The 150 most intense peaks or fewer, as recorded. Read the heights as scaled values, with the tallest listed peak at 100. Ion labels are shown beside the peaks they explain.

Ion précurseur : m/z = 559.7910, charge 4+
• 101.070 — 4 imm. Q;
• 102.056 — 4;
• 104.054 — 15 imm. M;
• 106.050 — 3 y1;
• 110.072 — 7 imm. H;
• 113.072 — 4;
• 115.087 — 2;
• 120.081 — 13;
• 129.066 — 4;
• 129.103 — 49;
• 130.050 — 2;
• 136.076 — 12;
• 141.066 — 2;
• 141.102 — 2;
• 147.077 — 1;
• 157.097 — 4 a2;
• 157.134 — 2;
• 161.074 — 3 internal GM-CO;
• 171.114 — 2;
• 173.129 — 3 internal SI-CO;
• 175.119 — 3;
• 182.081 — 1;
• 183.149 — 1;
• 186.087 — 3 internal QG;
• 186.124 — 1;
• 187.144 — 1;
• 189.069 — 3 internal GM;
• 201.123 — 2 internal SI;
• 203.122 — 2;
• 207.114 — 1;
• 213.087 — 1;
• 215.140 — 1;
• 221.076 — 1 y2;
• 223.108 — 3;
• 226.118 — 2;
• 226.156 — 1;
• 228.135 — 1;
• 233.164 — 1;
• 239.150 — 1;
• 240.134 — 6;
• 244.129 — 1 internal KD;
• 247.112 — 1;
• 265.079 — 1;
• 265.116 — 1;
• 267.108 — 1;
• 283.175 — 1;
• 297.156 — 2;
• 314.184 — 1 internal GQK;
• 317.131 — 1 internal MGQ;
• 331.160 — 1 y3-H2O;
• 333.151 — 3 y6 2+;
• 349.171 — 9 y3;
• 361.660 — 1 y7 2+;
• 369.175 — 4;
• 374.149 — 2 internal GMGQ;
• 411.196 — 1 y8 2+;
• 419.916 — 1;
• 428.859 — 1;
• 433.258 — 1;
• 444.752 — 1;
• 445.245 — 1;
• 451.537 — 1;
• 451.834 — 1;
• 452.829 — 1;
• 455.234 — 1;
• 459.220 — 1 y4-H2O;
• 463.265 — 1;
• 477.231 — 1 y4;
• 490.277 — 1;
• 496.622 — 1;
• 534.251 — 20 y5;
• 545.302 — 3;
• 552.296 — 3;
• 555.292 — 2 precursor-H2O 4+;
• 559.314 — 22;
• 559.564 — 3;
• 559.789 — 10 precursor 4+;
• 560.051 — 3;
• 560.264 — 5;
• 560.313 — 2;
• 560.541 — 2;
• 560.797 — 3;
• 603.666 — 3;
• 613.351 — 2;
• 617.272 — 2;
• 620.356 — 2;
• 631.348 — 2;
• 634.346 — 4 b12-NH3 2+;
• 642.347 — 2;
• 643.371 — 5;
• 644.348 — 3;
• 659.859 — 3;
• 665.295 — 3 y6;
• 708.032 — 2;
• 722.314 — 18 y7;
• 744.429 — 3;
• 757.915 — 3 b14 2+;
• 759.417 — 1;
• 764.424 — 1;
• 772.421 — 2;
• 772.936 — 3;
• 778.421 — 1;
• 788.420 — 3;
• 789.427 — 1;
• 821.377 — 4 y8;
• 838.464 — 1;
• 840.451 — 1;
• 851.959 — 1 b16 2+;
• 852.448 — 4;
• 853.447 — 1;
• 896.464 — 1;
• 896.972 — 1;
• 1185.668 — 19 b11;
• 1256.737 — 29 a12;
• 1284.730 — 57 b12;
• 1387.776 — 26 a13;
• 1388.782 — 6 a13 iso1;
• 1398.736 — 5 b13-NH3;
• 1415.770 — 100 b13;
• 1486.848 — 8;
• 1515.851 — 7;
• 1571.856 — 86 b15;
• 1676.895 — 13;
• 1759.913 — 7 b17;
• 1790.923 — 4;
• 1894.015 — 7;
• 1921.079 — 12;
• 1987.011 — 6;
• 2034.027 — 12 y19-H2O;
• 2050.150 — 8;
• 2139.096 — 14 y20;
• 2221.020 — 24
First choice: PSIVGRPRHQGVMVGMGQKDS (prob. 99%)
Monoisotopic mass: 2235.1365 Da; Matched intensity: 60%; Cleavages seen: 11 of 20; Residues whose order the peaks leave open: S2-G11

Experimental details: The sample comes from Mus musculus. Sample conditions: extract: 80% acetonitrile supernatant, HLB solid phase extraction, reduced and alkylated peptides. Take into account that no protease digestion was applied to these peptides. MS/MS acquired on Q Exactive.